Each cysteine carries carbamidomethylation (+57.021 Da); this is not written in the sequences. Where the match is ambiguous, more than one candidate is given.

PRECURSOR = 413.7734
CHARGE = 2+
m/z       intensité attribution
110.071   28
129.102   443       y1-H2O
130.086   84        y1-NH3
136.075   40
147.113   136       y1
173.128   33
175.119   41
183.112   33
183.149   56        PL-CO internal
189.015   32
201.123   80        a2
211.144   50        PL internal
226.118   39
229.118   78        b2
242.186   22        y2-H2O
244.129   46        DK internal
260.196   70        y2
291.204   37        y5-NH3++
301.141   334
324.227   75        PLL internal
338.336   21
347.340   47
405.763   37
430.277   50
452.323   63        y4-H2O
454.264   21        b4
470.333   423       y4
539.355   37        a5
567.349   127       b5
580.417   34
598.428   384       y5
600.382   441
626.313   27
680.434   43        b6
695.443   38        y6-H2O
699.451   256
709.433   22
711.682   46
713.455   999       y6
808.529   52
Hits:
1. LDKPLLK	50%
2. IDKPILK	50%

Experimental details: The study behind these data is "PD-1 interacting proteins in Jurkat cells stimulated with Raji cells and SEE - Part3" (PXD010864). The sample derives from Homo sapiens. The sample: strain: Jurkat T cells with Raji B cells; material: cell lysate; extract: Strep-Tactin affinity purification of PD-1 complexes. The proteins were cleaved with trypsin. What were the spectra measured on? Orbitrap Fusion Lumos. Charge deconvolution was applied to those fragments whose charge was readable.